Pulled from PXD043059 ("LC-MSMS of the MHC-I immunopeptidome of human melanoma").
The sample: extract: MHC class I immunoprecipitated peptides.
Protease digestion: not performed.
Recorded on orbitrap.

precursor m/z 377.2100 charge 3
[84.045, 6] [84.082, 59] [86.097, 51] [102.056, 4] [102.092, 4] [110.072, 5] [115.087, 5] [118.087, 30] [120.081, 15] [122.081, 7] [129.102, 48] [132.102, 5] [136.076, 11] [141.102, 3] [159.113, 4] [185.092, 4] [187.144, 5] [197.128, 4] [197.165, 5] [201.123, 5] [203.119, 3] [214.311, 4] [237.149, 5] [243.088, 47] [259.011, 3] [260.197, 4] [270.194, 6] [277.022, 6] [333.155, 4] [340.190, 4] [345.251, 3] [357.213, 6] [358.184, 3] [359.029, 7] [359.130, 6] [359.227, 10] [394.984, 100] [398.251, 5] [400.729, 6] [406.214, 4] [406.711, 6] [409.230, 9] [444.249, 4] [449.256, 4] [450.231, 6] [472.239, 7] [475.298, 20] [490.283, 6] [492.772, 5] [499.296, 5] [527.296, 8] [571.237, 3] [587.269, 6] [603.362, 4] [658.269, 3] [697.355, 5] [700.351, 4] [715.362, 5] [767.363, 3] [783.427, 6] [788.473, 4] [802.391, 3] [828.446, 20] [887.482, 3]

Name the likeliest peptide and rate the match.
KLDDKDLPSV, near certain, 99%

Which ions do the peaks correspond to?
84.082 (imm K-NH3), 86.097 (imm L/I), 118.087 (y1), 340.190 (b3-NH3), 357.213 (b3), 358.184 (b6^2), 406.214 (b7-NH3^2), 472.239 (b4), 697.355 (b6-H2O), 715.362 (b6), 828.446 (b7)

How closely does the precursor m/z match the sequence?
A theoretical m/z of 377.2082 puts the error at +4.9 ppm.

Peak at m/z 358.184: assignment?
m/z 358.184 is assigned as b6^2, that is, the first 6 residues (KLDDKD), charge 2+.

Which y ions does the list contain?
y1.